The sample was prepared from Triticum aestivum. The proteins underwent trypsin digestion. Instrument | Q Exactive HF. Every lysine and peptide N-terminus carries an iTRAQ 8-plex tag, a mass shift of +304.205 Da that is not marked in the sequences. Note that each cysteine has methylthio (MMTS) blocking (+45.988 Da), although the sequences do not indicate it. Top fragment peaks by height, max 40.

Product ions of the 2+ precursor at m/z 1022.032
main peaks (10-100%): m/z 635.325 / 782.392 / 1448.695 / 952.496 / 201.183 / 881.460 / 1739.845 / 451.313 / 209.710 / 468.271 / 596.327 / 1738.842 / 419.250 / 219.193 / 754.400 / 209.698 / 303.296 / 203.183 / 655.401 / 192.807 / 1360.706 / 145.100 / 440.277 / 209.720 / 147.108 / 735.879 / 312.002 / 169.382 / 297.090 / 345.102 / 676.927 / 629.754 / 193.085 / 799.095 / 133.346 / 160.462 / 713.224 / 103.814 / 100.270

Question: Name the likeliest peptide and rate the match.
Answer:
  NTDFVAYSGEGFK (confidence 99%)

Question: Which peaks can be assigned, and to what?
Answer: y1 (451.313); y3 (655.401); b1 (419.250); b3 (635.325); b4 (782.392); b5 (881.460); b6 (952.496); a4 (754.400)

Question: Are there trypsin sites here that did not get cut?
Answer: No missed sites.

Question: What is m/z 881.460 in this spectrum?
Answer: Peak at m/z 881.460, assigned b5: the first 5 residues (NTDFV), charge 1+.

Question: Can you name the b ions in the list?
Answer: b1, b3, b4, b5 and b6.